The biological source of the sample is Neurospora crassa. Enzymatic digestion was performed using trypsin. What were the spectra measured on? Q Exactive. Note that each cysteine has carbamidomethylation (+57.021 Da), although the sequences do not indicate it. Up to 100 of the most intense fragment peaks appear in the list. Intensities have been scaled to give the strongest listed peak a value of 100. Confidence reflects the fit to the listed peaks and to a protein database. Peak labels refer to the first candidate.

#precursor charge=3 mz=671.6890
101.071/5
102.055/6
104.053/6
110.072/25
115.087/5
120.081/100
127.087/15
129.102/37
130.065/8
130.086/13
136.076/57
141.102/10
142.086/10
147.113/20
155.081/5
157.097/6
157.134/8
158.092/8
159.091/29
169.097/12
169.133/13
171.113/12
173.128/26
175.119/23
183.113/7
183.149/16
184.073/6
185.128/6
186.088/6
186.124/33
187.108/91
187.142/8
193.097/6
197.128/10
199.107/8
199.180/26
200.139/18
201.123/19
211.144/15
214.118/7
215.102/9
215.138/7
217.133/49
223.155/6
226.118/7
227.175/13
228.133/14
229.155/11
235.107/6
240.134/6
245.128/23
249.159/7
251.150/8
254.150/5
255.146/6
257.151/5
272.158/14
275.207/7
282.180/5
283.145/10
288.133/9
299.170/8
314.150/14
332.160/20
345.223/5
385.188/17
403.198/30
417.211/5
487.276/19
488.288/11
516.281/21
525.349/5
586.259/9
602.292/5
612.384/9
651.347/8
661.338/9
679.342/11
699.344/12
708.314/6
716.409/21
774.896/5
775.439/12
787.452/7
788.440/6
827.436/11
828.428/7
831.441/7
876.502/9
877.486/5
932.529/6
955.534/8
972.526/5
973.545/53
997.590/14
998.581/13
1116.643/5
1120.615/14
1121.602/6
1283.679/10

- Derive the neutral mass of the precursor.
  Taking the proton mass 1.00728 off the m/z and then multiplying by 3 gives 2012.045 Da.

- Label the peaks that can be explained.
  {"Imm-H": 110.072, "Imm-F": 120.081, "y1-H2O": 129.102, "y1-NH3": 130.086, "Imm-Y": 136.076, "y1": 147.113, "a2": 187.108, "b2": 215.102, "SAI-H2O internal": 254.150, "SAI internal": 272.158, "y2": 275.207, "PFS-H2O internal": 314.150, "PFS internal": 332.160, "PFSA internal": 403.198, "y8^2": 487.276, "PFSAI internal": 516.281, "y4": 525.349, "PTYSH internal": 586.259, "y5": 612.384, "PFSAIY internal": 679.342, "PTYSHL internal": 699.344, "y6": 775.439, "y7": 876.502, "y8-H2O": 955.534, "y8": 973.545, "y9": 1120.615, "y10": 1283.679}

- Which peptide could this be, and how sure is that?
  DVPFSAIYFPTYSHLKK
Confidence: very high

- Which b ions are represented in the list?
  b2.